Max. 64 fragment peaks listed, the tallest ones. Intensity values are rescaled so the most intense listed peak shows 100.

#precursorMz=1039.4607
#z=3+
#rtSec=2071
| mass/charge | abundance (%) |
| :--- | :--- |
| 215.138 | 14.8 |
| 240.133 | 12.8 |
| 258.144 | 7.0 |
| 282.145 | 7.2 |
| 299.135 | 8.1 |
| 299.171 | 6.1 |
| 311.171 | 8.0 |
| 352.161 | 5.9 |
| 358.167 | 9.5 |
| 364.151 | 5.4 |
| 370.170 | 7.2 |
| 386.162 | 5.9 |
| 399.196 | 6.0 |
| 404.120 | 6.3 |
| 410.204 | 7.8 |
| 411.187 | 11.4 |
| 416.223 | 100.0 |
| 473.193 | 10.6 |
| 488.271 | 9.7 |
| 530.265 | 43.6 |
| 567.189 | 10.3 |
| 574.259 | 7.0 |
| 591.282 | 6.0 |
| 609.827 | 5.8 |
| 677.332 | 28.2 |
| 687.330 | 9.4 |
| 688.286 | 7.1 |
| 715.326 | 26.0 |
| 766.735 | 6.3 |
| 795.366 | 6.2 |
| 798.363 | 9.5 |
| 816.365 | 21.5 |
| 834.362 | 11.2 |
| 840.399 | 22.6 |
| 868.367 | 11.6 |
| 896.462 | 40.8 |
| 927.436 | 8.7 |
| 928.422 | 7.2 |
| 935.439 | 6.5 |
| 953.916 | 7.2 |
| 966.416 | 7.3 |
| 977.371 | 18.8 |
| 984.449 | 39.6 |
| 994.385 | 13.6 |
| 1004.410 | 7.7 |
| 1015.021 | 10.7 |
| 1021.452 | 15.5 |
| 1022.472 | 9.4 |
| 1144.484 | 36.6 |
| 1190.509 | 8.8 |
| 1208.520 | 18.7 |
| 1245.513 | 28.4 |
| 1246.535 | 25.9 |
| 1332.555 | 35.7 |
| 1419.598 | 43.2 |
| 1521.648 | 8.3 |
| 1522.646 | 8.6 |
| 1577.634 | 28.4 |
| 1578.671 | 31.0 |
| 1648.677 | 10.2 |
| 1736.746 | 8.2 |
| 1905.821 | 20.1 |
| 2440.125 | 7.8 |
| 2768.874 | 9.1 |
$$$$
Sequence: VDAVINHMC[Carbamidomethyl]GNAVSAGTSSTC[Carbamidomethyl]GSYFNPGSR
Match confidence: 90%
Alternatives: nothing close
PTMs: carbamidomethylation on C9 and carbamidomethylation on C21; Monoisotopic mass: 3115.3546 Da; Error: +1.8 ppm; Explained intensity: 48%; Cleavages seen: 14 of 29; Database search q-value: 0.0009; Precursor neutral mass: 3115.360 Da; Cleavage: one end was not made by the enzyme; Stretches of unproven order: V1-N11, A12-V13, G16-T17, P27-R30
Ion assignments: 416.22 = y4, 530.27 = y5, 677.33 = y6, 840.40 = y7, 927.44 = y8, 984.45 = y9, 1144.48 = y10, 1245.51 = y11, 1332.56 = y12, 1419.60 = y13, 1577.63 = y15, 1648.68 = y16, 868.37 = y17++, 1905.82 = y19, 399.20 = y4-NH3, 1022.47 = b9-H2O, 258.14 = a3

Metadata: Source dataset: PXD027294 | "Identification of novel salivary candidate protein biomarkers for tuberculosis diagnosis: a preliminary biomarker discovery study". In terms of species, the sample is from Homo sapiens. Cleaved with trypsin. The mass spectrometer used was Q Exactive, with HCD as the fragmentation method.